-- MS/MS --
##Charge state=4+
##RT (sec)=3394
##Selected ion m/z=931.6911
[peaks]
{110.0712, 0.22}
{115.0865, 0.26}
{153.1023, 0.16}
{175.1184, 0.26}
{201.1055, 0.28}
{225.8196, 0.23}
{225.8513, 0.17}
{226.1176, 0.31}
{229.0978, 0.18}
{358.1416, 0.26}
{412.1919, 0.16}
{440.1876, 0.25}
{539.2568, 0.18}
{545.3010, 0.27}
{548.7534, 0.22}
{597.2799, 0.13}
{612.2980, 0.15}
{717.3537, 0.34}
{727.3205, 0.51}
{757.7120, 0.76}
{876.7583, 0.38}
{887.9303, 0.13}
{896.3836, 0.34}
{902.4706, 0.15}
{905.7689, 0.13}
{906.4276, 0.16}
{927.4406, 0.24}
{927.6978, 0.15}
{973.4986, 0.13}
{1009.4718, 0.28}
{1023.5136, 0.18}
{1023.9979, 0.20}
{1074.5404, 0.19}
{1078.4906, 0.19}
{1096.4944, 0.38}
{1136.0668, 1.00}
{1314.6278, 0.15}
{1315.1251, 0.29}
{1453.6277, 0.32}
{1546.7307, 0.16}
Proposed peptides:
1) TSNHVGNGEISPMEPQGTLDITQQDTAK(+57.02)GDQLER 40%
2) something else 60%
Measured neutral mass: 3722.735 Da
Annotation: 110.07 is imm H; 175.12 is y1; 201.11 is int PM-CO; 226.12 is int PQ; 229.10 is int PM; 358.14 is int PME; 412.19 is a4; 440.19 is b4; 539.26 is b5; 545.30 is y4; 548.75 is b11^2; 597.28 is b12^2; 612.30 is int PQGTLD; 717.35 is y6; 727.32 is b14^2; 757.71 is y20^3; 876.76 is y23^3; 887.93 is y15^2; 896.38 is b9; 902.47 is y7; 905.77 is y24^3; 906.43 is y33^4; 927.44 is parent-NH3^4; 927.70 is parent-NH3^4 iso1; 973.50 is y8; 1009.47 is b10; 1023.51 is y18^2; 1074.54 is y9; 1078.49 is b11-H2O; 1096.49 is b11; 1136.07 is y20^2; 1314.63 is y23^2; 1315.13 is y23^2 iso1; 1453.63 is b14; 1546.73 is y13

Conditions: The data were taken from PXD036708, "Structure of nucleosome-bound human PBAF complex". Organism(s): Homo sapiens. Recorded for this sample: strain: Expi293F; material: purified recombinant PBAF complex bound to acetylated nucleosome; treatment: DSS cross-linking with ADP-BeF3. enzyme=trypsin. Acquisition: HCD on Q Exactive.